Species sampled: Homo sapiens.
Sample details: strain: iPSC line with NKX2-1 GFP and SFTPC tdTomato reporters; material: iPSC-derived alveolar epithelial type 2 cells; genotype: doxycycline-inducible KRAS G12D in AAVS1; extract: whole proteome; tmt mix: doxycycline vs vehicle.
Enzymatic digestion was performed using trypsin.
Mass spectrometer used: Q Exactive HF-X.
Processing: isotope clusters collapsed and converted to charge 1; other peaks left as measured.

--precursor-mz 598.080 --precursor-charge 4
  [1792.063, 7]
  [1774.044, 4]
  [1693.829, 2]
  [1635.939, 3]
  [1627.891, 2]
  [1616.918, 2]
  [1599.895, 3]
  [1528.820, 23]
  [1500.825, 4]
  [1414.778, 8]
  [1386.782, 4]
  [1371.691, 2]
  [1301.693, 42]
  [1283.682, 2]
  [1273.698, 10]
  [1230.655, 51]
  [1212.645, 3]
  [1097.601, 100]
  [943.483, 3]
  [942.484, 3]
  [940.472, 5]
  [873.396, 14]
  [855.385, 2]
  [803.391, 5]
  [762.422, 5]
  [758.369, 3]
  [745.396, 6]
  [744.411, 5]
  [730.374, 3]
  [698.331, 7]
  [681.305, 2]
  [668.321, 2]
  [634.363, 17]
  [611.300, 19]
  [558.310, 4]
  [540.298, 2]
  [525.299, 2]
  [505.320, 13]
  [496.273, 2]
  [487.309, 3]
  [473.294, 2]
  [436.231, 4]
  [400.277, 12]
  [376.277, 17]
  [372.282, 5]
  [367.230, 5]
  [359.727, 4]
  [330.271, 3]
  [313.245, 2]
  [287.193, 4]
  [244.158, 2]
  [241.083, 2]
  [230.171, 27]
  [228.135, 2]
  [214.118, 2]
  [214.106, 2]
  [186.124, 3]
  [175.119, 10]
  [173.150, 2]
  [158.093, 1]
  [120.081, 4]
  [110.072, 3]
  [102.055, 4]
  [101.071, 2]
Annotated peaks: y1 376.277, y2 505.320, y3 634.363, y4 762.422, b1 367.230, b2 496.273, b3 611.300, b4 758.369, b5 873.396, b6 1230.655, b7 1301.693, b8 1414.778, b9 1528.820, b10 1627.891, y2-H2O 487.309, y2-H2O(2+) 244.158, y4-H2O 744.411, y4-NH3 745.396, b5-H2O 855.385, b6-H2O 1212.645, b7-H2O 1283.682, a4 730.374, a7 1273.698, a8 1386.782, a9 1500.825, a10 1599.895, int. NV-CO 186.124, int. NV 214.118, int. IN 228.135, int. DK(tmt) 473.294, immonium Q 101.071, immonium E 102.055, immonium H 110.072, immonium F 120.081, tag ion 230.171
Likeliest peptide: (tmt)-HEDFDK(tmt)AINVQEEK(tmt) (high, 99%)
Modified residues: a TMT 6/10/11-plex tag on the N-terminus, a TMT 6/10/11-plex tag on K6 and a TMT 6/10/11-plex tag on K14
Theoretical neutral mass: 2388.2894 Da
Matched intensity: 61%
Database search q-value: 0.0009
Protein's organism: Homo sapiens